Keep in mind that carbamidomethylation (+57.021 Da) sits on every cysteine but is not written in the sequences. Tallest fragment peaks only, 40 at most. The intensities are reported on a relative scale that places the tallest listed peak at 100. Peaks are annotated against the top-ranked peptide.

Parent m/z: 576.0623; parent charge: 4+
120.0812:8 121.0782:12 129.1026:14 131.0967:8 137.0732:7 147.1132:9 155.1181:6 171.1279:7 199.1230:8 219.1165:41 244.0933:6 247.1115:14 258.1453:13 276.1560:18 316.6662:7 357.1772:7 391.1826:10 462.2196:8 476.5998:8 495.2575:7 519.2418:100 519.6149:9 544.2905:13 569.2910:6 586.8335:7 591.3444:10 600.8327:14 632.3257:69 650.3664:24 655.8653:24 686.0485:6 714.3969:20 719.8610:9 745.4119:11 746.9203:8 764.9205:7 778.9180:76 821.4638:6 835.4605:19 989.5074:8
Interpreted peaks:
* 147.1132 = y1
* 276.1560 = y2
* 391.1826 = y3
* 462.2196 = y4
* 519.2418 = y5
* 632.3257 = y6
* 316.6662 = y6²⁺
* 745.4119 = y7
* 247.1115 = b2
* 544.2905 = b9²⁺
* 600.8327 = b10²⁺
* 650.3664 = b11²⁺
* 476.5998 = b12³⁺
* 778.9180 = b13²⁺
* 519.6149 = b13³⁺
* 835.4605 = b14²⁺
* 129.1026 = y1-H2O
* 258.1453 = y2-H2O
* 219.1165 = a2
* 244.0933 = internal GAD
* 357.1772 = internal VQE
Suggested sequence: M[Oxidation]VPEKIVHHIVQELLGADEK
Confidence: near certain
Not ruled out: none close
PTMs: oxidation on M1
Elemental formula: C102H169N27O31S
Theoretical neutral mass: 2300.2199 Da
Protein: Eukaryotic translation initiation factor isoform 4G-1 (EIF(ISO)4G1, Q93ZT6)
Observed mass: 2300.220 Da

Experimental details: The material is from Arabidopsis thaliana. Sample details: material: aerial parts; treatment: wind 4 m/s for 5 min; genotype: MKK1-TurboID transgenic. The measurements were made on Orbitrap Fusion Lumos.